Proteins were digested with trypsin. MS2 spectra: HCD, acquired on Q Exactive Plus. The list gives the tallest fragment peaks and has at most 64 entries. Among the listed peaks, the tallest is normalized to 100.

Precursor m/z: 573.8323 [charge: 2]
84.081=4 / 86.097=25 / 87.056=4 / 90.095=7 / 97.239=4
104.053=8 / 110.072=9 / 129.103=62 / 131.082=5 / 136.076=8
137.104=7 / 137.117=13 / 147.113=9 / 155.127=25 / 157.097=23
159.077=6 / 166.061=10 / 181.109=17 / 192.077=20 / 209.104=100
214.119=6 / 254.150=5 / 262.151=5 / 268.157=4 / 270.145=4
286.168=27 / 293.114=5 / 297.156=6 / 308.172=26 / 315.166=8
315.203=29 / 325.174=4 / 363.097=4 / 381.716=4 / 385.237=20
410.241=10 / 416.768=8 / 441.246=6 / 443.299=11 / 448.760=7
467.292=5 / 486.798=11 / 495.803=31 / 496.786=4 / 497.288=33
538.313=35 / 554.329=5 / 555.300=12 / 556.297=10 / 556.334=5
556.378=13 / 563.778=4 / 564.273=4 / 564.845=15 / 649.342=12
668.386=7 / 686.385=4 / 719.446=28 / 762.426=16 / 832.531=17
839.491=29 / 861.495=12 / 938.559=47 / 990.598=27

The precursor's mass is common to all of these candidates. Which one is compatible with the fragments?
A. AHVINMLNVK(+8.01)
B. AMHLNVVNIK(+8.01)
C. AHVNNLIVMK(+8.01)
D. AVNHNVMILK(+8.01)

Option: C; peptide: AHVNNLIVMK(+8.01). The b and y ions that match come to 7 for A, 2 for B, 13 for C and 2 for D.

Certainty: very strong
What each peak is: b2 209.104, y8 938.559, y9(2+) 538.313, y7 839.491, y2 286.168, b3 308.172, Imm-L/I 86.097, y1 155.127, y3 385.237, a2 181.109, b7 762.426, y1-18 137.117, b8 861.495, b6 649.342, Imm-H 110.072, Imm-M 104.053, VN internal 214.119, VNNL internal 441.246, Imm-N 87.056, y2-18 268.157, b7(2+) 381.716, b6(2+) 325.174